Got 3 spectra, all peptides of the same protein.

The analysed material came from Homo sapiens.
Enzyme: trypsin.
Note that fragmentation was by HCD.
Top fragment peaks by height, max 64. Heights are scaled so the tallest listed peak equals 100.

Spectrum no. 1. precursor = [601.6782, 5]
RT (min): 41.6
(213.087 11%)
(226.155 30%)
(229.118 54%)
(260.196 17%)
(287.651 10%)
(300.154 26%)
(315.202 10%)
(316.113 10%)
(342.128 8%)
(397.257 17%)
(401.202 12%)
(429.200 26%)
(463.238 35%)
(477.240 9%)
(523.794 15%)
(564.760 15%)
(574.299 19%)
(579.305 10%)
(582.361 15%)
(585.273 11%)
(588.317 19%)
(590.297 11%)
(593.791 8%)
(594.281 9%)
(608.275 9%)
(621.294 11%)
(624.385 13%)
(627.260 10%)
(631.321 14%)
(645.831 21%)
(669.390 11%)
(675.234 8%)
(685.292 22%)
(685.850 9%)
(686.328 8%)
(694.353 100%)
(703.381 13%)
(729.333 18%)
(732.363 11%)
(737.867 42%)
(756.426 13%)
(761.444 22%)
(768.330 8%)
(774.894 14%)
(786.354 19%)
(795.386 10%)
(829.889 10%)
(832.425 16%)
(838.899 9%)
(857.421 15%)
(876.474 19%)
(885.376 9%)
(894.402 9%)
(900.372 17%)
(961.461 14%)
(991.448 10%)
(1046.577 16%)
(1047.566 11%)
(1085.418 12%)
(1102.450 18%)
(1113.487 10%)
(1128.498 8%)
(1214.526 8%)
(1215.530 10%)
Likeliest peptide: LDAEPKPC[+57.0215]SDTNSDSPDEGLDHNIHIK (99%)
Fragment matches: y2 (260.196) | y3 (397.257) | y5 (624.385) | y6 (761.444) | y7 (876.474) | y9 (1046.577) | y9++ (523.794) | y10++ (588.317) | y11++ (645.831) | y12++ (694.353) | y12+++ (463.238) | y13++ (737.867) | y14++ (795.386) | y15++ (838.899) | b2 (229.118) | b3 (300.154) | b4 (429.200) | b10 (1113.487) | b11 (1214.526) | y10-H2O++ (579.305) | y12-NH3++ (685.850) | y15-H2O++ (829.889) | b8-NH3 (894.402) | a4 (401.202) | PD internal (213.087) | PK internal (226.155) | DAE internal (316.113) | PDE internal (342.128) | PDEGLD internal (627.260) | b11 isotope (1215.530)

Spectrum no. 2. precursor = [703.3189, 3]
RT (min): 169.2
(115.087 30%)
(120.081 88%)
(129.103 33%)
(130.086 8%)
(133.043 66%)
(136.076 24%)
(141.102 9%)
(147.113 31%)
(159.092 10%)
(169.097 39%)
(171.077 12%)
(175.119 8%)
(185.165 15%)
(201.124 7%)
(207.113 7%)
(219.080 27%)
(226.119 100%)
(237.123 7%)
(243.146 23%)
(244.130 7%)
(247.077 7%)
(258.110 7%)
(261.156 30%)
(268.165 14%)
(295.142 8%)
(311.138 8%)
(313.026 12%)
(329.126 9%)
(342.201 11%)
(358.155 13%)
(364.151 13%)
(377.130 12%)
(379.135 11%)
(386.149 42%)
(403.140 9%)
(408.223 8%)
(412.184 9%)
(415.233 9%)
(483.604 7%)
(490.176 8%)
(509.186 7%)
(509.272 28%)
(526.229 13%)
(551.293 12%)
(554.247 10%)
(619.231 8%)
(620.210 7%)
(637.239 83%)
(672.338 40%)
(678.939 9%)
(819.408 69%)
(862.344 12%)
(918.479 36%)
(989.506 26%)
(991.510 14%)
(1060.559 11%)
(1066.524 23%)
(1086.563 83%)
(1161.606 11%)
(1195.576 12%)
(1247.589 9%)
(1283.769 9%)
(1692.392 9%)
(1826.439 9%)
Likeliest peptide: FSC[+57.0215]NQPQC[+57.0215]PAVFYTFNK (99%)
Fragment matches: y1 (147.113) | y2 (261.156) | y3 (408.223) | y4 (509.272) | y5 (672.338) | y6 (819.408) | y7 (918.479) | y8 (989.506) | y9 (1086.563) | b4 (509.186) | b5 (637.239) | b7 (862.344) | y1-H2O (129.103) | y1-NH3 (130.086) | y2-H2O (243.146) | y2-NH3 (244.130) | b3-H2O (377.130) | b5-H2O (619.231) | b5-NH3 (620.210) | a2 (207.113) | PA-CO internal (141.102) | PA internal (169.097) | QP internal (226.119) | PAV internal (268.165) | FY internal (311.138) | C[+57.0215]PA internal (329.126) | PQC[+57.0215] internal (386.149) | C[+57.0215]NQ internal (403.140) | FYT internal (412.184) | PAVF internal (415.233) | YTFN internal (526.229) | immonium F (120.081) | immonium C(cam) (133.043) | immonium Y (136.076)

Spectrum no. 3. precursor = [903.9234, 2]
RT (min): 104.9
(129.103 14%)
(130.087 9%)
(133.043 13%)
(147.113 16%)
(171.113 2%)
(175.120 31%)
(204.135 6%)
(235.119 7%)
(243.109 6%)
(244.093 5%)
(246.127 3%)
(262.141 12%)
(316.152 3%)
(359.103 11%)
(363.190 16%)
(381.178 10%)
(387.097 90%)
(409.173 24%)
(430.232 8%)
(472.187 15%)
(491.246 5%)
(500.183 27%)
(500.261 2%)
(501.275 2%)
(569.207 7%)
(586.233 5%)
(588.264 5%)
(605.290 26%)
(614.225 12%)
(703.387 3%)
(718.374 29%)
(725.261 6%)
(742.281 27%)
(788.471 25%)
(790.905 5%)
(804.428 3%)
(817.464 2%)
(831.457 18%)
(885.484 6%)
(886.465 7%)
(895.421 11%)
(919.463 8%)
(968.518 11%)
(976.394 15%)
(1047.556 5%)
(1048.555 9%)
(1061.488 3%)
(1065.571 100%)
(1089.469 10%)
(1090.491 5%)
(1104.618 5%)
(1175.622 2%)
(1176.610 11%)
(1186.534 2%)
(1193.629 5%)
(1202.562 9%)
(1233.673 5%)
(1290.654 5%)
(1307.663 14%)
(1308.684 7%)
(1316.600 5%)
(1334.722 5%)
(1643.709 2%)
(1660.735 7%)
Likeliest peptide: [-17.0265]-QDC[+57.0215]INQPHLLNQTDK (99%)
Fragment matches: y1 (147.113) | y2 (262.141) | y3 (363.190) | y4 (491.246) | y5 (605.290) | y6 (718.374) | y7 (831.457) | y8 (968.518) | y9 (1065.571) | y10 (1193.629) | y11 (1307.663) | y13++ (790.905) | b3 (387.097) | b4 (500.183) | b5 (614.225) | b6 (742.281) | b8 (976.394) | b9 (1089.469) | b10 (1202.562) | b11 (1316.600) | b14 (1660.735) | y1-H2O (129.103) | y1-NH3 (130.087) | y5-NH3 (588.264) | y9-H2O (1047.556) | y10-H2O (1175.622) | y10-NH3 (1176.610) | y11-NH3 (1290.654) | b6-NH3 (725.261) | b14-NH3 (1643.709) | a3 (359.103) | a4 (472.187) | a5 (586.233) | a9 (1061.488) | precursor-NH3++ (895.421) | PH internal (235.119) | NQ internal (243.109) | PHLLNQ internal (703.387) | immonium C(cam) (133.043)

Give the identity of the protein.
Zinc finger protein Rlf (RLF, Q13129).